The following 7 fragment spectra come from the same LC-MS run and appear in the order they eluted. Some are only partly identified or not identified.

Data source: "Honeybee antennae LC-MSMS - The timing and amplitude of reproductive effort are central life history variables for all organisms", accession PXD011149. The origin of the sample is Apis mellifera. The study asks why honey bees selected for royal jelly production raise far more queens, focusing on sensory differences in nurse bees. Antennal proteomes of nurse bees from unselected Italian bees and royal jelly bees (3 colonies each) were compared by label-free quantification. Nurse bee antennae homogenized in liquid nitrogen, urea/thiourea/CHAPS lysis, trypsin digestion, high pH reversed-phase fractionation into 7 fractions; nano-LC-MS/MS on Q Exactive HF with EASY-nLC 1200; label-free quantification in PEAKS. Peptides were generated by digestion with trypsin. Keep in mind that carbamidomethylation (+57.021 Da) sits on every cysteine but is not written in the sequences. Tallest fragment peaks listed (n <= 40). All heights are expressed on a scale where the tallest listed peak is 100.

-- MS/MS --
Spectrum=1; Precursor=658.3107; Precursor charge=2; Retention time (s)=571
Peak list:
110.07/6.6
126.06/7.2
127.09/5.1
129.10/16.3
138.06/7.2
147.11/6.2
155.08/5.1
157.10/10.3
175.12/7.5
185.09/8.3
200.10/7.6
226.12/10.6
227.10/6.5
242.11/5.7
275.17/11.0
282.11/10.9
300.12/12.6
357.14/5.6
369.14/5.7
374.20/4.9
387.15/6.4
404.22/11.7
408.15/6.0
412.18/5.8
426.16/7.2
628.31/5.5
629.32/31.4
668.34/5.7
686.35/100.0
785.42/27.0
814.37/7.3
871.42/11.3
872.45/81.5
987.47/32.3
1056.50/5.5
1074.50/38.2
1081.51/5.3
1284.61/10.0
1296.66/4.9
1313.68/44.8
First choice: SGPSDSVGPQEGAK
Certainty: high, 99%
Formula: C53H86N16O23; Bond coverage: 9 of 13; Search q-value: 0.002; Peptide ends: one end was not made by the enzyme
Explained peaks: y1 at 147.11, y3 at 275.17, y4 at 404.22, y6 at 629.32, y7 at 686.35, y8 at 785.42, y9 at 872.45, y10 at 987.47, y11 at 1074.50, b3 at 242.11, y1-H2O at 129.10, y7-H2O at 668.34, y11-H2O at 1056.50, b5-H2O at 426.16, int. GP-CO at 127.09, int. GP at 155.08, int. VG at 157.10, int. PS at 185.09, int. PQ at 226.12, int. PSD-H2O at 282.11, int. PSD at 300.12, int. GPSD at 357.14, int. PSDS at 387.15, int. GPQE at 412.18

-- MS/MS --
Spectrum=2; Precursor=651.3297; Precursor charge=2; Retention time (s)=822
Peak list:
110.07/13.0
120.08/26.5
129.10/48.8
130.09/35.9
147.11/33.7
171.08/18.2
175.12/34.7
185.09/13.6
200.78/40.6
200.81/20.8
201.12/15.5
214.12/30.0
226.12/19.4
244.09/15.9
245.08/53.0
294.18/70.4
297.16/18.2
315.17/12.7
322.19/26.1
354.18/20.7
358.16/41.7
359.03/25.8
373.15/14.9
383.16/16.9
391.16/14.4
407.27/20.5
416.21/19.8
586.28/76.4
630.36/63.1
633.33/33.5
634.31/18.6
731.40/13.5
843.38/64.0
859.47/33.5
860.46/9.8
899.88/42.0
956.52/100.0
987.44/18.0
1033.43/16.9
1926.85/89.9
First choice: GGETPGATPGLSTR picked at isotope +1
Certainty: fairly high, 90%
Formula: C53H89N17O21; Bond coverage: 6 of 13; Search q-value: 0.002
Explained peaks: y1 at 175.12, y6 at 630.36, y7 at 731.40, y9 at 859.47, y10 at 956.52, b3 at 244.09, int. PGA at 226.12

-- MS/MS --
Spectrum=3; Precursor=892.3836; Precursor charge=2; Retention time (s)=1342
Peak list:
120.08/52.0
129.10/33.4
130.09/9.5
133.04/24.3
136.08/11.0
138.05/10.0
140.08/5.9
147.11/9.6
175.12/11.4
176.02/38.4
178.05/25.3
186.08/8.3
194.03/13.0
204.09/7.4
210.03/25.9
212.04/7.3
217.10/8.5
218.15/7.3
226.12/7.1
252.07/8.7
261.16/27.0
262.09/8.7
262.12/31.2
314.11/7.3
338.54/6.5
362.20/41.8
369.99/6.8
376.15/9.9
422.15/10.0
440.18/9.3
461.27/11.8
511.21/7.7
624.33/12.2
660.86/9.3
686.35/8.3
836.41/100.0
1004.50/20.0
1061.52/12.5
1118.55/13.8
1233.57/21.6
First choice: FNCEN(deam)GGPAPDYVTNK
Certainty: fairly high, 90%
Formula: C76H110N20O28S; Bond coverage: 12 of 15
Explained peaks: y1 at 147.11, y2 at 261.16, y3 at 362.20, y4 at 461.27, y5 at 624.33, y7 at 836.41, y9 at 1004.50, y10 at 1061.52, y11 at 1118.55, y12 at 1233.57, b2 at 262.12, b3 at 422.15, y1-H2O at 129.10, y1-NH3 at 130.09, int. GPA at 226.12, int. PDY at 376.15, imm F at 120.08, imm C(cam) at 133.04, imm Y at 136.08

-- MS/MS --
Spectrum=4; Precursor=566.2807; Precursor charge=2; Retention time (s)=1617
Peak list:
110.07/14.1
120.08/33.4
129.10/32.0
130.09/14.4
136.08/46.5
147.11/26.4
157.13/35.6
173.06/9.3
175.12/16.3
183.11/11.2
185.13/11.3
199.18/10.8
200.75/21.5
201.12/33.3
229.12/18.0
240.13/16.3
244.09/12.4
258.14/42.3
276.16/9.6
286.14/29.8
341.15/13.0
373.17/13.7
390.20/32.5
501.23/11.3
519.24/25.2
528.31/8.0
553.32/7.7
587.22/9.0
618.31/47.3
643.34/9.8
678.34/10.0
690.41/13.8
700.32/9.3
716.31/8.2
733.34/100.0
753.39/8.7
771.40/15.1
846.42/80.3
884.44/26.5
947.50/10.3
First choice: N(deam)GIIDVENEK
Certainty: high, 98%
Formula: C47H78N12O20; Bond coverage: 8 of 9; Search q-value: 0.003
Explained peaks: y1 at 147.11, y2 at 276.16, y3 at 390.20, y4 at 519.24, y5 at 618.31, y6 at 733.34, y7 at 846.42, b2 at 173.06, b3 at 286.14, y1-H2O at 129.10, y1-NH3 at 130.09, y3-NH3 at 373.17, y4-H2O at 501.23, y6-NH3 at 716.31, a3 at 258.14, int. ID-CO at 201.12, int. ID at 229.12, int. EN at 244.09

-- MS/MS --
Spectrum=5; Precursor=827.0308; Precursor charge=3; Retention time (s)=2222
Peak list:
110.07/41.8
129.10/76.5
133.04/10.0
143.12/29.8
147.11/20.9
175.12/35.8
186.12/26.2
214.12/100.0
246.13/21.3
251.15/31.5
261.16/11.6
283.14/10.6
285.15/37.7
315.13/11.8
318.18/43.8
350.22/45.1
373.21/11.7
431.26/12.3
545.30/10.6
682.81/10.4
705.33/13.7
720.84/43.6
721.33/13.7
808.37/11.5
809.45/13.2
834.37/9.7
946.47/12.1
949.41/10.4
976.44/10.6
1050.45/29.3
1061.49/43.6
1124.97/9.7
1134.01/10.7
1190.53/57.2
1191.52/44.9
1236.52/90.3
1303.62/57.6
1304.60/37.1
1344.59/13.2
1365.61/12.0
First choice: (carb)-GIANECIENAKGETDECNIGNK
Certainty: fairly high, 90%
Formula: C97H159N31O41S2; Bond coverage: 14 of 21; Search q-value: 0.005
Explained peaks: y1 at 147.11, y2 at 261.16, y3 at 318.18, y4 at 431.26, y5 at 545.30, y6 at 705.33, y7 at 834.37, y8 at 949.41, y9 at 1050.45, y11 at 1236.52, y12²⁺ at 682.81, y17²⁺ at 976.44, b2 at 214.12, b3 at 285.15, y1-H2O at 129.10, y20-NH3²⁺ at 1124.97, a2 at 186.12, int. ANE at 315.13, imm C(cam) at 133.04

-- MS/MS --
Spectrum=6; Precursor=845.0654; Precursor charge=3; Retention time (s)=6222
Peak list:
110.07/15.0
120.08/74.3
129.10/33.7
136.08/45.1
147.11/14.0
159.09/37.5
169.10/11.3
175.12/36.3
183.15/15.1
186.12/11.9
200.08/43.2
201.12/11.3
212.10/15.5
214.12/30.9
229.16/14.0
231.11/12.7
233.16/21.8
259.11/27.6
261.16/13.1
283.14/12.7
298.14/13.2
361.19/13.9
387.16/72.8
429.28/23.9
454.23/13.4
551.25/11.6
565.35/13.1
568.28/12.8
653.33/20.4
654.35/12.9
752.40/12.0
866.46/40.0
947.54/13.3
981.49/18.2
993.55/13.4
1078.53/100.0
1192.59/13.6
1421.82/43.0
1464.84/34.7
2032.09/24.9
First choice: IFATCPAEYTWNPDNVFSMIR picked at isotope +1
Certainty: fairly high, 90%
Formula: C115H166N28O33S2; Bond coverage: 8 of 20; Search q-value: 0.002
Explained peaks: y1 at 175.12, y5 at 653.33, y6 at 752.40, y7 at 866.46, y8 at 981.49, y9 at 1078.53, y10 at 1192.59, b2 at 261.16, a2 at 233.16, int. PA at 169.10, int. NV-CO at 186.12, int. NP at 212.10, int. NV at 214.12, int. PAE at 298.14, int. NVF at 361.19, imm F at 120.08, imm Y at 136.08, imm W at 159.09

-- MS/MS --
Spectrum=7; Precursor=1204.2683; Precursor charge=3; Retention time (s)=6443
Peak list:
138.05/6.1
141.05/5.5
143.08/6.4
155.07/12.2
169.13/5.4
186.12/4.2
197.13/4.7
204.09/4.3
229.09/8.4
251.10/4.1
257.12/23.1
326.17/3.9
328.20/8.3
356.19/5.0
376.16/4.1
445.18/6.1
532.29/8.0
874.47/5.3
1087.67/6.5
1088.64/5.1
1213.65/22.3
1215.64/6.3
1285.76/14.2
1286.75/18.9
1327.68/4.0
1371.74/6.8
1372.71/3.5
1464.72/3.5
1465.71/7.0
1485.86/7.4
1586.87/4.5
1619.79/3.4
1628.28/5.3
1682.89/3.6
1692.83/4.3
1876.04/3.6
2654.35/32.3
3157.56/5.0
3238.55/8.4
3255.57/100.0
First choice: AANVPVEFEPYFLSEVNPTLSAPLEQVSNSIAR, carrying a sodium ion in place of a proton (+21.982 Da) at an undetermined site
Certainty: low, 40%
Explained peaks: y8 at 874.47, y11 at 1213.65, y13 at 1371.74, y16 at 1682.89, y24 at 2654.35, y24²⁺ at 1327.68, y26²⁺ at 1465.71, y29 at 3255.57, y29²⁺ at 1628.28, b2 at 143.08, b3 at 257.12, b4 at 356.19, y29-NH3 at 3238.55, y29-NH3²⁺ at 1619.79, a4 at 328.20, int. VP-CO at 169.13, int. VP at 197.13, int. PVE at 326.17